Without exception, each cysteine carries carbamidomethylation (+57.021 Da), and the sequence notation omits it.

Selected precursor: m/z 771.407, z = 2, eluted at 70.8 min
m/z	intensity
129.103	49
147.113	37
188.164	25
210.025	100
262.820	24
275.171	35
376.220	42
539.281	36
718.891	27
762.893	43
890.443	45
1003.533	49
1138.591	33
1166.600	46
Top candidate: RTNVGSQFLYTQK
Confidence: probable
Formula: C68H108N20O21 | Calculated monoisotopic mass: 1540.7998 Da | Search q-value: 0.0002 | Precursor neutral mass: 1540.799 Da
Peak assignments: 147.113 (y1), 275.171 (y2), 376.220 (y3), 539.281 (y4), 890.443 (b8), 1003.533 (b9), 1166.600 (b10), 129.103 (y1-H2O), 762.893 (precursor-NH3++)

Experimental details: Species in the dataset: Leishmania tarentolae and Trypanosoma cruzi cruzi. The protease used was trypsin. MS used: Q Exactive.